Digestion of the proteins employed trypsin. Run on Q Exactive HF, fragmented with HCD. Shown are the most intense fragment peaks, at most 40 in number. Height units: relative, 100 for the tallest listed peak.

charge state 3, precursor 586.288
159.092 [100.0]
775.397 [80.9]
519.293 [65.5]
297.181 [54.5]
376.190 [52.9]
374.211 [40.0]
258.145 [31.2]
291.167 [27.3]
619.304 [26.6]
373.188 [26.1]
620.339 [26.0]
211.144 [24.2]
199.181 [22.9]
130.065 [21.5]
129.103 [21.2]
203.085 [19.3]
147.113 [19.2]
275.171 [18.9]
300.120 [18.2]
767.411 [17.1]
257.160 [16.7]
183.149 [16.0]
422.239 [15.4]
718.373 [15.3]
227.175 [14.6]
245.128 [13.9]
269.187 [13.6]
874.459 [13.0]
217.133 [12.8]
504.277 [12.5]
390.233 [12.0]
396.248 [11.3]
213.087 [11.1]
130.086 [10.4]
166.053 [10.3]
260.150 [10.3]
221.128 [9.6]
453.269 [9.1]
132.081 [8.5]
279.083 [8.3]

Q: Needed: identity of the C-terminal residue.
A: It is lysine (K).

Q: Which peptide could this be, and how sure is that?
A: {"LLM(+15.99)MPDSWFTPFQK": "95%"}

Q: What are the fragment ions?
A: 147.113 [y1] | 275.171 [y2] | 422.239 [y3] | 519.293 [y4] | 260.150 [y4++] | 620.339 [y5] | 767.411 [y6] | 227.175 [b2] | 374.211 [b3] | 129.103 [y1-H2O] | 130.086 [y1-NH3] | 257.160 [y2-H2O] | 258.145 [y2-NH3] | 199.181 [a2] | 213.087 [internal PD] | 217.133 [internal PF-CO] | 245.128 [internal PF] | 279.083 [internal M(+15.99)M] | 300.120 [internal PDS] | 373.188 [internal PFQ] | 159.092 [immonium W]

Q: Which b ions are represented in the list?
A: b2 and b3.

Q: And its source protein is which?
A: ATP synthase F(0) complex subunit B2, mitochondrial (asb-2, Q19126, Caenorhabditis elegans), residues 109 to 122.